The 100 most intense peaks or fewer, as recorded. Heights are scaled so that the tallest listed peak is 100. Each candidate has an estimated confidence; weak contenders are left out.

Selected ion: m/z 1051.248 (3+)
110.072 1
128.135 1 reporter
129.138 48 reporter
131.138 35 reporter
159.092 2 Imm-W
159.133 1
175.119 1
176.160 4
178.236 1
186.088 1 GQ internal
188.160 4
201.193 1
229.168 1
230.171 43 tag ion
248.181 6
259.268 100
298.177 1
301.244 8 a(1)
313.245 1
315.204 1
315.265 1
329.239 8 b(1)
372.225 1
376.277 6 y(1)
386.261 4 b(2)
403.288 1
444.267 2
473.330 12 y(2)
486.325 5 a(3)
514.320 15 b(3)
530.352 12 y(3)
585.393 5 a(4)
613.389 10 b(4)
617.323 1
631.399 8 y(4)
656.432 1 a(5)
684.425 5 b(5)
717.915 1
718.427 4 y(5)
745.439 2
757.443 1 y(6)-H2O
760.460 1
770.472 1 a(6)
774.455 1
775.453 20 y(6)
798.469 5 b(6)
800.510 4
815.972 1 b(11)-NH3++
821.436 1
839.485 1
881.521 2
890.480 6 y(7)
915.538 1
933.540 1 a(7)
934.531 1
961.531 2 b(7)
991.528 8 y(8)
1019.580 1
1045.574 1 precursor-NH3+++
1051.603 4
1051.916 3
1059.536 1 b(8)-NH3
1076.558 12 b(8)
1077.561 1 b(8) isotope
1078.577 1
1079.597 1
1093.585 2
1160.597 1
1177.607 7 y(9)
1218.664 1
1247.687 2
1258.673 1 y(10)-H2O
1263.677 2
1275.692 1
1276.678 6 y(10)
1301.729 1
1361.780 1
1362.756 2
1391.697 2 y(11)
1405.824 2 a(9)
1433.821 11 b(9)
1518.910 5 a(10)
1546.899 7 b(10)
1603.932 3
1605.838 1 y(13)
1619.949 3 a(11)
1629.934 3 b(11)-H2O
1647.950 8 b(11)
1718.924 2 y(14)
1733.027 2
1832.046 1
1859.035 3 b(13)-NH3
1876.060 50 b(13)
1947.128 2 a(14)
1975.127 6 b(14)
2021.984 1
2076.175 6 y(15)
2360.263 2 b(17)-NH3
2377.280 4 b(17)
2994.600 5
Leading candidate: (tmt)-VGQVANYDK(tmt)LTLDVWTDGSTGPK(tmt) (99%)
Chemical formula: C133[13C]12H230N31[15N]3O43 | Theoretical neutral mass: 3150.7170 Da | Backbone bonds with an ion: 22 of 22 | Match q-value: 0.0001 | Protein match: DNA-directed RNA polymerase subunit alpha (rpoA, P20429) | Location: 185-207 | Taxon: Bacillus subtilis | Observed mass: 3150.722 Da

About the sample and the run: Sample from Bacillus subtilis PY79. Sample conditions: strain: PY79; material: mature spores; extract: high pH reversed-phase peptide fraction; fraction: 6. The proteins underwent trypsin digestion. For these measurements the instrument was Orbitrap Fusion.